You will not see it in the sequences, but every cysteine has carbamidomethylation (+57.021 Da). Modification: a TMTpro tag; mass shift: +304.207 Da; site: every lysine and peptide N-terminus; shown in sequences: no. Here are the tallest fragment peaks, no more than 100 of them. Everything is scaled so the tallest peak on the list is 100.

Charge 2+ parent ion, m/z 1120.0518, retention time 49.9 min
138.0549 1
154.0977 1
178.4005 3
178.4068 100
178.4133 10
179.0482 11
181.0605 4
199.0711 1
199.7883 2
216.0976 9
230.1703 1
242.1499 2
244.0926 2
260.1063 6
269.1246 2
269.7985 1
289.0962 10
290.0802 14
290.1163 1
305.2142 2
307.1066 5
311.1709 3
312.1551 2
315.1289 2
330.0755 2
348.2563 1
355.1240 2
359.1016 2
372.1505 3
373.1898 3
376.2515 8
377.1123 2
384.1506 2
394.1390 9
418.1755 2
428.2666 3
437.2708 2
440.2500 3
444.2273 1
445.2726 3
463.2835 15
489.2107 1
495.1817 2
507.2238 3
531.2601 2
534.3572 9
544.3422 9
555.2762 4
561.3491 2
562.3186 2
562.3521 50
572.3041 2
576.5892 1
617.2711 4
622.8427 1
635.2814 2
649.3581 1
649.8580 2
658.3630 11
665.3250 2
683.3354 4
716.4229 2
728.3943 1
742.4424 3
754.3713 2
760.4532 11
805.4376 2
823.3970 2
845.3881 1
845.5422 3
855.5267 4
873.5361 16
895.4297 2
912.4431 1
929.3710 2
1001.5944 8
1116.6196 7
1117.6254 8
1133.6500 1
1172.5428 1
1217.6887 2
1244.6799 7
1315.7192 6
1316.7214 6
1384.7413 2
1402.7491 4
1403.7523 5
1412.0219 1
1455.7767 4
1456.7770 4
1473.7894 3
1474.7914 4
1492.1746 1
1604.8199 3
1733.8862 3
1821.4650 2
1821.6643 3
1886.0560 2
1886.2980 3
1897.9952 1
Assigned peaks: y1+ at 179.05; y2+ at 307.11; y3+ at 394.14; y4+ at 507.22; y5+ at 635.28; b1+ at 376.25; b2+ at 463.28; b3+ at 562.35; b5+ at 760.45; b6+ at 873.54; b7+ at 1001.59; b8+ at 1116.62; b9+ at 1244.68; b10+ at 1315.72; b11+ at 1402.75; b12+ at 1473.79; b13+ at 1604.82; y2-H2O+ at 289.10; y2-NH3+ at 290.08; y3-NH3+ at 377.11; y4-H2O+ at 489.21; y5-H2O+ at 617.27; b2-H2O+ at 445.27; b3-H2O+ at 544.34; b5-H2O+ at 742.44; b6-H2O+ at 855.53; b11-H2O+ at 1384.74; b12-H2O+ at 1455.78; a1+ at 348.26; a3+ at 534.36; a6+ at 845.54; int(SQ) at 216.10; int(IQ) at 242.15; int(QD) at 244.09; int(MQ) at 260.11; int(SAM) at 290.12; int(DQA) at 315.13; int(QDQ) at 372.15; int(MQL) at 373.19; int(SAMQ) at 418.18; int(PTIQ) at 440.25; int(AMQL) at 444.23; int(PTIQD) at 555.28; int(PTIQDQ) at 683.34; intact tag at 305.21; b8+ isotope at 1117.63; b10+ isotope at 1316.72; b11+ isotope at 1403.75; b12-H2O+ isotope at 1456.78; b12+ isotope at 1474.79
Shortlist:
1. ASVPTIQDQASAMQLSQC [very strong, 99%]
Modifications: only the fixed ones | Calculated monoisotopic mass: 2238.0945 Da | Mass error: -2.4 ppm | Intensity explained: 60% | Cleavages seen: 16 of 17 | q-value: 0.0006 | From protein: Talin-1 (TLN1, Q9Y490) | Position in protein: 1006-1023 | Observed mass: 2238.089 Da | Specificity: one end was not made by the enzyme | Stretches of unproven order: P4-T5

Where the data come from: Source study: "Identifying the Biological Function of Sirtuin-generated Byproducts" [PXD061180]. This one is from Homo sapiens. The sample: strain: HCT116; material: cell lysate; extract: soluble fraction after 48-58 °C heat gradient; multiplexed treatments: water control, O-acetyl-ADP-ribose, ADP-ribose, nicotinamide, NAD, AMP (1 mM each). Digested with trypsin. Fragmentation: HCD; instrument: Orbitrap Fusion Lumos.